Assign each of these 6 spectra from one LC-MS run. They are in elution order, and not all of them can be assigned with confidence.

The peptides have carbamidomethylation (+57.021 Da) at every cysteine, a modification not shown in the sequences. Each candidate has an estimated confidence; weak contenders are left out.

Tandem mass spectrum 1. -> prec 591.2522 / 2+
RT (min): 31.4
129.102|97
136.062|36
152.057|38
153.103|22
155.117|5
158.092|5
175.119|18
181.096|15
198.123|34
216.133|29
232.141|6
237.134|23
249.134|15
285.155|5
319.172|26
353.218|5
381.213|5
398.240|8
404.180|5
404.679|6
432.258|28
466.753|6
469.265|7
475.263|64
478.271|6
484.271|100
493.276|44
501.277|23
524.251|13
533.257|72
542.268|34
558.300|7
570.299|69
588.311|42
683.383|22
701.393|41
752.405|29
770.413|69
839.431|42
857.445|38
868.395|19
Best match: KSS(ph)ISS(ph)ISGR
Estimated confidence: fairly confident, 90%
Other candidates: KSS(ph)IS(ph)SISGR - doubtful, 5%
PTMs: phosphorylation on S3 and phosphorylation on S6
Molecular formula: C41H78N14O22P2
Bonds covered: 5 of 9
Protein: Pleckstrin homology-like domain family B member 2 (Phldb2, Q8K1N2)
Taxon: Mus musculus
Labelled peaks (first sequence):
158.09  y1-NH3
175.12  y1
198.12  b2-H2O
216.13  b2
232.14  y2
285.16  b3-H3PO4
319.17  y3
398.24  b4-H3PO4
432.26  y4
501.28  y5-H3PO4
542.27  precursor-H3PO4++
588.31  y6-H3PO4
701.39  y7-H3PO4
868.40  y8-H3PO4

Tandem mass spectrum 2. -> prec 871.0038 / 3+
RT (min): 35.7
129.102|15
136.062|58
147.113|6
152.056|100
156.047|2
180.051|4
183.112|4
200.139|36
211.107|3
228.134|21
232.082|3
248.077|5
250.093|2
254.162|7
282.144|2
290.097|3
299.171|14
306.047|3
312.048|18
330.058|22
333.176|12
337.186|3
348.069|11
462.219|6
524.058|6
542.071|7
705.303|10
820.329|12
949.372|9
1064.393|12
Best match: NLAKPGVTS(ph)TS(ph)DSEDEDDQEGEK
Estimated confidence: doubtful, 15%
Other candidates: NLAKPGVTSTS(ph)DS(ph)EDEDDQEGEK - doubtful, 15%; NLAKPGVTS(ph)TSDS(ph)EDEDDQEGEK - doubtful, 10%; NLAKPGVT(ph)STS(ph)DSEDEDDQEGEK - doubtful, 10%
Labelled peaks (first sequence):
129.10  y1-H2O
147.11  y1
200.14  a2
211.11  b2-NH3
228.13  b2
282.14  b3-NH3
299.17  b3
333.18  y3
462.22  y4
705.30  y6
820.33  y7
949.37  y8
1064.39  y9

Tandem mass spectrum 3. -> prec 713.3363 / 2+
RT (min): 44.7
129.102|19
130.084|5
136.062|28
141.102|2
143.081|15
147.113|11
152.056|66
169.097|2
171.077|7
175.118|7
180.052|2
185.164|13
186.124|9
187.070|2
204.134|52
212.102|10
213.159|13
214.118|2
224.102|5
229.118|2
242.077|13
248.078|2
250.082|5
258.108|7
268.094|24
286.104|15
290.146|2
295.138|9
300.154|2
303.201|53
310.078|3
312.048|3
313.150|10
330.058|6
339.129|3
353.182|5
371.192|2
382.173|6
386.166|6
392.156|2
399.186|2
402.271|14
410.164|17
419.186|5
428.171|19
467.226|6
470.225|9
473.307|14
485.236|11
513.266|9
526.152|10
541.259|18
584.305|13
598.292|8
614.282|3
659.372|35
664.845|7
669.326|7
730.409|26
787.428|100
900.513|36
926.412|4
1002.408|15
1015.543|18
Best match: AAS(ph)TDLGAGEAVVGK
Estimated confidence: confident, 98%
PTMs: phosphorylation on S3
Molecular formula: C56H97N16O25P
Bonds covered: 12 of 14
Protein: R3H domain containing 1 (R3hdm1, E9Q9Q2)
Taxon: Mus musculus
Labelled peaks:
129.10  y1-H2O
130.08  y1-NH3
143.08  b2
147.11  y1
186.12  y2-H2O
187.07  internal GE
204.13  y2
212.10  b3-H3PO4
229.12  internal DL
258.11  internal AGE
300.15  internal EAV
303.20  y3
310.08  b3
313.15  b4-H3PO4
402.27  y4
473.31  y5
526.15  b5
541.26  b6-H3PO4
659.37  y7
730.41  y8
787.43  y9
900.51  y10
926.41  b11-H3PO4
1015.54  y11

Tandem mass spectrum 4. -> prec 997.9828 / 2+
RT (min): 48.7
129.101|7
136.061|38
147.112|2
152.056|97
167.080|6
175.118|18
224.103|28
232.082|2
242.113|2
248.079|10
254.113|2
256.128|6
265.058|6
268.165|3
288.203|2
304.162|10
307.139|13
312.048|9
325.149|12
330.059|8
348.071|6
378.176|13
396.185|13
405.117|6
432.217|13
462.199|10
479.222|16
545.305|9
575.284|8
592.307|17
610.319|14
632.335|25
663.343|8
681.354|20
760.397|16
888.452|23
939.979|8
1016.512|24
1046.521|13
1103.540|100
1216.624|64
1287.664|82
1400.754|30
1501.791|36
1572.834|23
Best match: S(ph)PGTATLALSQQQSLQER
Estimated confidence: confident, 99%
PTMs: phosphorylation on S1
Molecular formula: C79H136N25O33P
Bonds covered: 15 of 17
Protein: Splicing factor Cactin (Cactin, Q9CS00)
Taxon: Mus musculus
Labelled peaks:
167.08  b2-H3PO4
175.12  y1
224.10  b3-H3PO4
256.13  internal PGT
265.06  b2
304.16  y2
325.15  b4-H3PO4
396.19  b5-H3PO4
405.12  b4-H2O
432.22  y3
545.31  y4
610.32  b7-H3PO4
632.34  y5
681.35  b8-H3PO4
760.40  y6
888.45  y7
1016.51  y8
1103.54  y9
1216.62  y10
1287.66  y11
1400.75  y12
1501.79  y13
1572.83  y14

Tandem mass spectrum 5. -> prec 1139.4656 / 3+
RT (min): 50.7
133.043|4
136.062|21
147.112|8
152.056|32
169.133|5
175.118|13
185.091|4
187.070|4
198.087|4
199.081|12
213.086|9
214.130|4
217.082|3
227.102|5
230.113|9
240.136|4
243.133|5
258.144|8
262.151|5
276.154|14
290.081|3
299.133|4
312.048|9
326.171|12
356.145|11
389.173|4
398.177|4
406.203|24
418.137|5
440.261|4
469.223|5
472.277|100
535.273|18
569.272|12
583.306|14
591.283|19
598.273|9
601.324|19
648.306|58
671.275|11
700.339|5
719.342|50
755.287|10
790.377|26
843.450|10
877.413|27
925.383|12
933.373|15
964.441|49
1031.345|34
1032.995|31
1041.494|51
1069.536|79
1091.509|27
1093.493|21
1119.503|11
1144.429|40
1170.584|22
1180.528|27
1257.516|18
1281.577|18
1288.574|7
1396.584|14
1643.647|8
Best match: RGS(ph)DASDFDLLETQSACSDTSESSAAGGQGSSR
Estimated confidence: leaning, 80%
Other candidates: RGSDAS(ph)DFDLLETQSACSDTSESSAAGGQGSSR - doubtful, 20%
Protein: Microtubule-actin cross-linking factor 1, isoforms 6/7 (Macf1, Q69ZZ9)
Taxon: Mus musculus
Labelled peaks (first sequence):
133.04  imm. C(cam)
175.12  y1
187.07  internal DA
214.13  b2
217.08  internal DT
230.11  internal TQ
243.13  internal LE
262.15  y2
389.17  y4-NH3
398.18  b4-H3PO4
406.20  y4
591.28  y6
648.31  y7
671.28  b7-H3PO4
719.34  y8
790.38  y9
877.41  y10
933.37  b9-H3PO4
964.44  y11
1031.35  b9
1093.49  y12
1144.43  b10
1180.53  y13
1257.52  b11
1281.58  y14
1288.57  b12-H3PO4
1396.58  y15
1643.65  y17

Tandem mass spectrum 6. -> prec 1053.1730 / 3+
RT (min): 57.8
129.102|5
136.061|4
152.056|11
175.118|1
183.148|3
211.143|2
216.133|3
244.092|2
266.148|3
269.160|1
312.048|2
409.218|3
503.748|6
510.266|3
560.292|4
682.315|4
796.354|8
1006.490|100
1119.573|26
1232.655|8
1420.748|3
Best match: SKAPGS(ph)PVSSLSADQASSSTLLPLNSGEFSR
Estimated confidence: tentative, 45%
Other candidates: SKAPGSPVS(ph)SLSADQASSSTLLPLNSGEFSR - doubtful, 10%; SKAPGSPVSS(ph)LSADQASSSTLLPLNSGEFSR - doubtful, 10%; SKAPGSPVSSLS(ph)ADQASSSTLLPLNSGEFSR - doubtful, 10%
Labelled peaks (first sequence):
175.12  y1
183.15  internal LP-CO
211.14  internal LP
216.13  b2
244.09  internal DQ
269.16  b3-H2O
409.22  y3
503.75  y9++
510.27  b6-H3PO4
560.29  y10++
682.32  y6
796.35  y7
1006.49  y9
1119.57  y10
1232.66  y11

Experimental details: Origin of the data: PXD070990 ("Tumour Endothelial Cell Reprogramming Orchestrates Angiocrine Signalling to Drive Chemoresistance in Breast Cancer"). Sampled organism(s): Mus musculus. Experimental condition: strain: MMTV-PyMT tumour-derived cancer cells; material: cultured tumour epithelial cells; time: 2 days; extract: phosphopeptides (TiO2 enrichment). Digest: trypsin. Instrument for these spectra: Q Exactive.